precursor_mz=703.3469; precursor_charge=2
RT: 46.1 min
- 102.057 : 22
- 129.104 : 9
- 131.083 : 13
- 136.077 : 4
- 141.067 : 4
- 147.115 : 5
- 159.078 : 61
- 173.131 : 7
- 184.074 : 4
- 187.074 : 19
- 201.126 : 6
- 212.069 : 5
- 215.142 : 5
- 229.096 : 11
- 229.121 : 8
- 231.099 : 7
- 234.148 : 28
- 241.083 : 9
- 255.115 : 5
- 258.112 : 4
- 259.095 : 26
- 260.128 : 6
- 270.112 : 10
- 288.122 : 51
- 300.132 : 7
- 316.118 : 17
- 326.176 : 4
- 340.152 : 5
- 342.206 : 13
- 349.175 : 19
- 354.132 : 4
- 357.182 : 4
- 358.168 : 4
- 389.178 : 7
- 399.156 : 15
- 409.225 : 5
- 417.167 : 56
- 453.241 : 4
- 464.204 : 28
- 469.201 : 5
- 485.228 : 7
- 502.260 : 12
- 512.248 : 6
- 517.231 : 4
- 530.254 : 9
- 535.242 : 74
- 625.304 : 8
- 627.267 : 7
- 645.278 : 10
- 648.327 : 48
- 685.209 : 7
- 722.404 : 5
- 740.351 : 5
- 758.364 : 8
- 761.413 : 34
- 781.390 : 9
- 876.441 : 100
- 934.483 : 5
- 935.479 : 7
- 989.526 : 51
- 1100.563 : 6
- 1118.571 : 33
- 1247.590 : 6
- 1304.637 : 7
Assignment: TGEEIDLIADDSK
Estimated probability: 99%
Other possibilities: none close
Modifications: none; Molecular formula: C58H96N14O26; Precursor mass error: +12.2 ppm; Bond coverage: 12 of 12; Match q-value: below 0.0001
Matched peaks:
- 102.057 : 22 "Imm-E"
- 129.104 : 9 "y1-H2O"
- 131.083 : 13 "a2"
- 136.077 : 4 "unknown"
- 141.067 : 4 "b2-H2O"
- 147.115 : 5 "y1"
- 159.078 : 61 "b2"
- 173.131 : 7 "unknown"
- 184.074 : 4 "unknown"
- 187.074 : 19 "internal GE"
- 201.126 : 6 "internal ID-CO"
- 212.069 : 5 "unknown"
- 215.142 : 5 "unknown"
- 229.096 : 11 "unknown"
- 229.121 : 8 "internal ID"
- 231.099 : 7 "internal EE-CO"
- 234.148 : 28 "y2"
- 241.083 : 9 "internal EE-H2O"
- 255.115 : 5 "unknown"
- 258.112 : 4 "unknown"
- 259.095 : 26 "internal EE"
- 260.128 : 6 "a3"
- 270.112 : 10 "b3-H2O"
- 288.122 : 51 "b3"
- 300.132 : 7 "unknown"
- 316.118 : 17 "internal GEE"
- 326.176 : 4 "unknown"
- 340.152 : 5 "internal EID-H2O"
- 342.206 : 13 "internal IDL"
- 349.175 : 19 "y3"
- 354.132 : 4 "unknown"
- 357.182 : 4 "unknown"
- 358.168 : 4 "internal EID"
- 389.178 : 7 "unknown"
- 399.156 : 15 "b4-H2O"
- 409.225 : 5 "unknown"
- 417.167 : 56 "b4"
- 453.241 : 4 "unknown"
- 464.204 : 28 "y4"
- 469.201 : 5 "unknown"
- 485.228 : 7 "unknown"
- 502.260 : 12 "a5"
- 512.248 : 6 "unknown"
- 517.231 : 4 "y5-H2O"
- 530.254 : 9 "b5"
- 535.242 : 74 "y5"
- 625.304 : 8 "unknown"
- 627.267 : 7 "b6-H2O"
- 645.278 : 10 "b6"
- 648.327 : 48 "y6"
- 685.209 : 7 "unknown"
- 722.404 : 5 "unknown"
- 740.351 : 5 "b7-H2O"
- 758.364 : 8 "b7"
- 761.413 : 34 "y7"
- 781.390 : 9 "unknown"
- 876.441 : 100 "y8"
- 934.483 : 5 "unknown"
- 935.479 : 7 "unknown"
- 989.526 : 51 "y9"
- 1100.563 : 6 "y10-H2O"
- 1118.571 : 33 "y10"
- 1247.590 : 6 "unknown"
- 1304.637 : 7 "y12"

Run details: Sample details: material: bacterial cells; medium: meat simulation medium; time: exponential growth phase. Proteins were cut into peptides with trypsin. The mass spectrometer used was Q Exactive HF-X, with HCD as the fragmentation method.